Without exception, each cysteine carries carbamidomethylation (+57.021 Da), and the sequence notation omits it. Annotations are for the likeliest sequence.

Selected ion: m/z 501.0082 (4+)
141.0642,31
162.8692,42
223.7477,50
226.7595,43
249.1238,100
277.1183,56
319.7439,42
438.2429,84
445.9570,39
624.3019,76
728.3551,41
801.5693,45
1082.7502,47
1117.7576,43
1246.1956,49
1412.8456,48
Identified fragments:
y(4): 438.2429
y(6): 624.3019
b(2): 277.1183
a(2): 249.1238
Peptide candidates: {"FETSKYFFTLIDAPGHK": "uncertain, 60%"}

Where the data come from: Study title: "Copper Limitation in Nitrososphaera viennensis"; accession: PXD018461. The sample under study is from Nitrososphaera viennensis EN76. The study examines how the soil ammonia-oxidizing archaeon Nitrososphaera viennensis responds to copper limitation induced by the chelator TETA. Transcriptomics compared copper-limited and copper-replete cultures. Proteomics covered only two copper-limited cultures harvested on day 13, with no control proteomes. Biomass filtered, bead-beating lysis, TRIzol protein extraction, methanol/acetone wash, in-solution Lys-C/trypsin digestion, desalting; 0.5 µg peptides on EASY-Spray C18, label-free DDA HCD on Q Exactive Plus. Sample conditions: strain: EN76; material: cells; treatment: copper limitation (TETA chelator); time: 13 days; extract: TRIzol protein extract. For digestion, trypsin was used. Instrument | Q Exactive Plus. Peaks come from MaxQuant's processed lists, in which most multiply charged fragments are given as 1+.